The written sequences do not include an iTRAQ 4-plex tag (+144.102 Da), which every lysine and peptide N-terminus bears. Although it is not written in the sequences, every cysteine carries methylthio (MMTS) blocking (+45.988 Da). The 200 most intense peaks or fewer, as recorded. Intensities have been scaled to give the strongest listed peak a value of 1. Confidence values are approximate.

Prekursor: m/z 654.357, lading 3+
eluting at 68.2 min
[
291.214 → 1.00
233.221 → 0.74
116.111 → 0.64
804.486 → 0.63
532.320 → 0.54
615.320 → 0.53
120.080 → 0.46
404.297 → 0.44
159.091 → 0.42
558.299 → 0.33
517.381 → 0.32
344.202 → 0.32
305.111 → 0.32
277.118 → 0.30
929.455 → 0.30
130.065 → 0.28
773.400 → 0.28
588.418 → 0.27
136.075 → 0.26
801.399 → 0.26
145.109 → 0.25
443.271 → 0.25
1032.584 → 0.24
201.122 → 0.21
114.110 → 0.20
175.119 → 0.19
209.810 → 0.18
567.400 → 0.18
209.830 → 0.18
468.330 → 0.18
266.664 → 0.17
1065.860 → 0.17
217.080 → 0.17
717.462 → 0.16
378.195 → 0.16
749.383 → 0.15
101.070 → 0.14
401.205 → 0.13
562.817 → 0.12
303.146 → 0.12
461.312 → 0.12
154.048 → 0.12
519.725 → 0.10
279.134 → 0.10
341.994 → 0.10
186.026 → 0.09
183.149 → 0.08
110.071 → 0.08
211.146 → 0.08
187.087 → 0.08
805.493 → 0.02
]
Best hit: AQVN(+0.98)GWQDLSEALLK
Reliability: 0.99
Mods: deamidation on N4
Chemical formula: C82[13C]6H141N21[15N]2O27
Calculated monoisotopic mass: 1960.0509 Da
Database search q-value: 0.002
Precursor neutral mass: 1960.049 Da
Order not shown by the fragments: A1-Q2, D8-L9
Fragment annotation: 101.070 immonium Q | 114.110 tag reporter | 116.111 tag reporter | 145.109 whole tag | 159.091 immonium W | 201.122 int. LS | 217.080 int. SE | 291.214 y1 | 344.202 b2 | 401.205 int. LSEA | 404.297 y2 | 443.271 b3 | 517.381 y3 | 558.299 b4 | 588.418 y4 | 615.320 b5 | 717.462 y5 | 773.400 a6 | 801.399 b6 | 804.486 y6 | 805.493 y6 M+1 | 929.455 b7

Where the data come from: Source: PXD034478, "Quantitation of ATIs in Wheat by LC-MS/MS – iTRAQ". Organisms in this study: Triticum aestivum and Triticum turgidum subsp. durum. Conditions of this sample: material: wholemeal flour (grain); extract: total extractable protein (50% 1-propanol, Tris-HCl, DTT), tryptic peptides; itraq mix: control cultivar (114, 116) and ATI-silenced line (115, 117). Proteins were proteolysed with trypsin. Spectra from Q Exactive HF.